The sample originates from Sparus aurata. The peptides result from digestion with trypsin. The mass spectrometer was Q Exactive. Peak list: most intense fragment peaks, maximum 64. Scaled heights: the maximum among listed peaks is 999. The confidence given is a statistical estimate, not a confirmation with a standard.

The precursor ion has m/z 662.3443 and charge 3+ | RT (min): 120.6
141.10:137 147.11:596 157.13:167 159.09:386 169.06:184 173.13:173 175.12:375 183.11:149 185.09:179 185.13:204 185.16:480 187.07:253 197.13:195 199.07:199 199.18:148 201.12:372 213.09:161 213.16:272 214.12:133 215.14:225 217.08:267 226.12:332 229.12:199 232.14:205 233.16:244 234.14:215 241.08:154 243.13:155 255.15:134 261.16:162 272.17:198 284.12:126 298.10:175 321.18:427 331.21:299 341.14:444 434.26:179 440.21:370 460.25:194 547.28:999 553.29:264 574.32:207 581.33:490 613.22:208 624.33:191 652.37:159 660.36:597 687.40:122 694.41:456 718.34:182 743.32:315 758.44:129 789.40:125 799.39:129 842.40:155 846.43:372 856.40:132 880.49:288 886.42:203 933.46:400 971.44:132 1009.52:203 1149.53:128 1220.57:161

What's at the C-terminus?
R, arginine.

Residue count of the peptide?
Peptide length = 19 residues.

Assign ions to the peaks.
175.12 [y(1)], 232.14 [y(2)], 331.21 [y(3)], 460.25 [y(4)], 547.28 [y(5)], 660.36 [y(6)], 789.40 [y(7)], 846.43 [y(8)], 933.46 [y(9)], 1149.53 [y(11)], 1220.57 [y(12)], 213.16 [b(2)], 553.29 [b(5)], 652.37 [b(6)], 185.16 [a(2)], 341.14 [internal PQD], 440.21 [internal PQDV], 624.33 [internal PQDVLA]

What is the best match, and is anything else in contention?
VLPQDVLASESGELSEVGR (very strong, 99%)

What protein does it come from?
GCN1 activator of EIF2AK4 (GCN1, A0A671VTA2), residues 613 to 631.

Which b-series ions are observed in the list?
b2, b5 and b6.

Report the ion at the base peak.
The annotation at m/z 547.28 is y(5), which stands for the last 5 residues (SEVGR), charge 1+.